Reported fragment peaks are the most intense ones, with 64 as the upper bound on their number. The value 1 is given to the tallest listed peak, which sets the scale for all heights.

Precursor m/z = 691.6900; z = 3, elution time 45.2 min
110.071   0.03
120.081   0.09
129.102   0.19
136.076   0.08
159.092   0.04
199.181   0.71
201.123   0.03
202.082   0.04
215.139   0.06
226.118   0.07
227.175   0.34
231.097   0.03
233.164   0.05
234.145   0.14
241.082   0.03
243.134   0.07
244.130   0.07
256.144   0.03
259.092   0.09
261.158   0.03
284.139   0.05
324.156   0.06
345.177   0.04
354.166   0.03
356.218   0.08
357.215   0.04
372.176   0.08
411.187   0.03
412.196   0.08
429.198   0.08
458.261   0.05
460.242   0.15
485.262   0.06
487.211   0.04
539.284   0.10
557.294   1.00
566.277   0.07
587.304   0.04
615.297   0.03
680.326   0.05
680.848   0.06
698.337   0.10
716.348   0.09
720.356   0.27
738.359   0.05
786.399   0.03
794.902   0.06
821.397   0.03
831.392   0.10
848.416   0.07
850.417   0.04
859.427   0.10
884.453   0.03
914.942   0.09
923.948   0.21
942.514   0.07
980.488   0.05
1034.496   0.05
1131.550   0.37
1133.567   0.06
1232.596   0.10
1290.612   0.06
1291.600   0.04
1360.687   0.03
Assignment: LLEELDKTPWQYPPESK (0.99)
Modified residues: none | Molecular formula: C96H145N21O30 | Theoretical neutral mass: 2072.0466 Da | Error: +0.7 ppm | Share of listed intensity explained: 84% | Bond coverage: 14 of 16 | Protein match: 2-hydroxyacyl-CoA lyase 1 (HACL1, Q9UJ83) | Residues: 332-348 | Species: Homo sapiens | Precursor neutral mass: 2072.048 Da | Stretches of unproven order: P14-E15, S16-K17
What each peak is: 129.10 is y1-18, 136.08 is imm Y, 159.09 is imm W, 199.18 is a2, 215.14 is int(LE-28), 227.18 is b2, 231.10 is int(EE-28), 234.15 is y2, 241.08 is int(EE-18), 243.13 is int(LE), 244.13 is int(DK), 256.14 is int(PW-28), 259.09 is int(EE), 284.14 is int(PW), 324.16 is int(PPE), 345.18 is y3-18, 354.17 is int(LEE-18), 356.22 is b3, 357.22 is int(LDK), 372.18 is int(LEE), 411.19 is int(PPES), 412.20 is int(PWQ), 458.26 is int(LDKT), 460.24 is y4, 485.26 is b4, 539.28 is y5-18, 557.29 is y5, 566.28 is y9^2, 680.85 is y11^2, 720.36 is y6, 738.36 is y12^2, 794.90 is y13^2, 831.39 is y7-17, 848.42 is y7, 850.42 is y14-18^2, 859.43 is y14^2, 914.94 is y15-18^2, 923.95 is y15^2, 942.51 is b8, 980.49 is y16^2, 1034.50 is y8, 1131.55 is y9, 1232.60 is y10, 1360.69 is y11

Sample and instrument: Organism of origin: Homo sapiens. Fragment ions were generated by HCD.